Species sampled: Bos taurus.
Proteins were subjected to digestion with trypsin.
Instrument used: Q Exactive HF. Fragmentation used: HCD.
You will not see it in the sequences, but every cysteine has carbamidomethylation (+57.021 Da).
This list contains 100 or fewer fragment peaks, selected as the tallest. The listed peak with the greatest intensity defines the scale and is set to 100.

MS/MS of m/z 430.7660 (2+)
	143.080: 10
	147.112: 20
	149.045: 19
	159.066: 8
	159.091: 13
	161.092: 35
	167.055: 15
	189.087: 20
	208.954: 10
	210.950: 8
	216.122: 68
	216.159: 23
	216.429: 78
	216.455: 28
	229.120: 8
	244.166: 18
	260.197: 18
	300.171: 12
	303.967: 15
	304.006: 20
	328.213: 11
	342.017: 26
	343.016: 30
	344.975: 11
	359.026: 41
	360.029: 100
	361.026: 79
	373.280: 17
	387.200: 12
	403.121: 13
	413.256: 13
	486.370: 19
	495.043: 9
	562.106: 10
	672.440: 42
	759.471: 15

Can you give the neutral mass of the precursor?
859.517 Da; that is (m/z − 1.00728) times 2.

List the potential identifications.
TSWLILK [0.99]

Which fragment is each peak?
147.11 = y1 | 260.20 = y2 | 373.28 = y3 | 486.37 = y4 | 672.44 = y5 | 759.47 = y6 | 189.09 = b2 | 328.21 = y5-NH3^2 | 161.09 = a2 | 387.20 = int SWL | 413.26 = int WLI | 159.09 = immonium W

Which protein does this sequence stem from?
Actin binding LIM protein family member 2 (ABLIM2, F1N6Q2), residues 535 to 541.

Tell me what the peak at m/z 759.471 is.
The m/z 759.471 peak is y6, meaning the last 6 residues (SWLILK), charge 1+.